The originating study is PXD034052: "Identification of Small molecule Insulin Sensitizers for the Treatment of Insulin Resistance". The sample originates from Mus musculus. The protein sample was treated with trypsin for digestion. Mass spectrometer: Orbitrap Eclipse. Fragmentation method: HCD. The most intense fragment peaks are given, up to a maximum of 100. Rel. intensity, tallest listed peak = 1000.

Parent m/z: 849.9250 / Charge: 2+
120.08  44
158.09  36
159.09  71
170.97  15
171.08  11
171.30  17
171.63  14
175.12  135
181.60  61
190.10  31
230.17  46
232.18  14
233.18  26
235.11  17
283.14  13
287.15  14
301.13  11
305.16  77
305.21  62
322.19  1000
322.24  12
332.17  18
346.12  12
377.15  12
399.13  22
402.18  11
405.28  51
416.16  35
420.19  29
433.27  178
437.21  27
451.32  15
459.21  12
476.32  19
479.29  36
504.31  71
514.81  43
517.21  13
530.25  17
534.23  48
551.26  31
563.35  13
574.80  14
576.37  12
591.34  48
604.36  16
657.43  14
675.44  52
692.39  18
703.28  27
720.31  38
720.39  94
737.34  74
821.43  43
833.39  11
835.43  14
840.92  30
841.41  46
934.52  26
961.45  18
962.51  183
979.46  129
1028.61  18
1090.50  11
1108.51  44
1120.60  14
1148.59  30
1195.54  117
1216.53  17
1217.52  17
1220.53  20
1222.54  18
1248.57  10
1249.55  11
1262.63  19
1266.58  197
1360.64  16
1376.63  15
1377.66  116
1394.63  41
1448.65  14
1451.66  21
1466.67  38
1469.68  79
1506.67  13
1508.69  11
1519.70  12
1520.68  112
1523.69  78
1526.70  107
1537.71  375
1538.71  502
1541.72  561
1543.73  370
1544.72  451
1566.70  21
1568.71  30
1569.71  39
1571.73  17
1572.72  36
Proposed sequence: [TMTpro]-QASEEIWNDFR (almost certain, 99%)
PTMs: a TMTpro tag on the N-terminus
Elemental formula: C69[13C]7H112N18[15N]2O24
Theoretical neutral mass: 1697.8334 Da
Precursor error: +1.2 ppm
Backbone bonds with an ion: 9 of 10
Protein match: Methionine aminopeptidase 2 (Metap2, O08663)
Protein positions: 160-170
Neutral mass: 1697.835 Da
Order not shown by the fragments: E5-I6
Peak identities:
m/z 322.19: y(2)
m/z 1266.58: y(10)
m/z 962.51: b(6)
m/z 433.27: b(1)
m/z 175.12: y(1)
m/z 979.46: y(7)
m/z 1195.54: y(9)
m/z 1377.66: b(9)
m/z 720.39: b(4)
m/z 305.16: y(2)-NH3
m/z 737.34: y(5)
m/z 504.31: b(2)
m/z 159.09: immonium W
m/z 305.21: tag ion
m/z 405.28: a(1)
m/z 534.23: y(4)-NH3
m/z 591.34: b(3)
m/z 841.41: precursor-NH3^2
m/z 120.08: immonium F
m/z 1108.51: y(8)
m/z 720.31: y(5)-NH3
m/z 158.09: y(1)-NH3
m/z 416.16: int WND
m/z 551.26: y(4)
m/z 1148.59: b(7)
m/z 840.92: precursor-H2O^2
m/z 420.19: y(3)-NH3
m/z 437.21: y(3)
m/z 934.52: a(6)
m/z 1262.63: b(8)
m/z 476.32: a(2)
m/z 961.45: y(7)-H2O
m/z 692.39: a(4)
m/z 1360.64: b(9)-NH3
m/z 1120.60: a(7)
m/z 563.35: a(3)
m/z 346.12: int SEE
m/z 377.15: int NDF
m/z 459.21: int SEEI
m/z 1249.55: y(10)-NH3
m/z 301.13: int WN
m/z 833.39: y(6)-NH3
m/z 1090.50: y(8)-H2O
m/z 1248.57: y(10)-H2O